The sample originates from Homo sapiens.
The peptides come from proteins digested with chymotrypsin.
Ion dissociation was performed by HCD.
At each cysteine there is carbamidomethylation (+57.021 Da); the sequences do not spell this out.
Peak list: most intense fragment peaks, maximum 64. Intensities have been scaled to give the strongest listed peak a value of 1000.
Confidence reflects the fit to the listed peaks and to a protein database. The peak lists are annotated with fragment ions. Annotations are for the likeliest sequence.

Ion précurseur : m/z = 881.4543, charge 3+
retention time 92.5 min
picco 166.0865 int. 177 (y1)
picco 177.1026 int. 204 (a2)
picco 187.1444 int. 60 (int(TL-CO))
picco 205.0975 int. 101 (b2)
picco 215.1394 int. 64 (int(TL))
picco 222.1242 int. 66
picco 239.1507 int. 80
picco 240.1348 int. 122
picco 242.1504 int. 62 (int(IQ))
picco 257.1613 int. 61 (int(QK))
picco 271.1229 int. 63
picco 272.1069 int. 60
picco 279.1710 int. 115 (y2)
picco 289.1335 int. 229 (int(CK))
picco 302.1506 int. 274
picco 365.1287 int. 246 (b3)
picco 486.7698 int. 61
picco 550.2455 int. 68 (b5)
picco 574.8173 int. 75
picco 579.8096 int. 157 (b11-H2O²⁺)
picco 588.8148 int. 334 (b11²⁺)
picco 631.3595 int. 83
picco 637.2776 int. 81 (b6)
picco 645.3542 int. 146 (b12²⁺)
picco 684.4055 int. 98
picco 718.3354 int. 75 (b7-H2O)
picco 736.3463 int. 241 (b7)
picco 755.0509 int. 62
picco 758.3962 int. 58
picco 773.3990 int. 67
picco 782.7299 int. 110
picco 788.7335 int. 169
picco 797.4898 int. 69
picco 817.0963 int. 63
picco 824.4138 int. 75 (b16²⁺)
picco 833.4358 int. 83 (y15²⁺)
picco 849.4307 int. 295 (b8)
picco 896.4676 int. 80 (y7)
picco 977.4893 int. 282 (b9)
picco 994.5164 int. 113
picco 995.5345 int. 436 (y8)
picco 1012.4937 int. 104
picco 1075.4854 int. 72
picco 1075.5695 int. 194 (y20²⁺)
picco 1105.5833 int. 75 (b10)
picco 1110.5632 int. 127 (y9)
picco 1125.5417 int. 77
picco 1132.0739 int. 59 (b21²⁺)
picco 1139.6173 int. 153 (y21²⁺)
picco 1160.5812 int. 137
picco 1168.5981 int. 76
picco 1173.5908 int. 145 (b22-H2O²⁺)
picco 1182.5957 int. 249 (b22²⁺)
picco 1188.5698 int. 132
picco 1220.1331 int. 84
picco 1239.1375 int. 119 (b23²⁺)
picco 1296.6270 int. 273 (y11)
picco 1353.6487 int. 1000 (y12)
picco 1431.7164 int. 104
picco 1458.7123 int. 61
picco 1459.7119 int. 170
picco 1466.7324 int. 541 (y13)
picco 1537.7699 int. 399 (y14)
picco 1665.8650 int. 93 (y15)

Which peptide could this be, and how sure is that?
GFCKGSVIQKALGGEDVRVTCTLF
Probability correct: 0.99

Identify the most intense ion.
m/z 1353.6487, ion y12, the last 12 residues (GGEDVRVTCTLF), charge 1+.

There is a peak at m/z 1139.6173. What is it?
The peak at m/z 1139.6173 belongs to y21²⁺, i.e. the last 21 residues (KGSVIQKALGGEDVRVTCTLF), charge 2+.

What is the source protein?
Alpha-2-HS-glycoprotein (AHSG, P12763, Bos taurus), residues 228 to 251.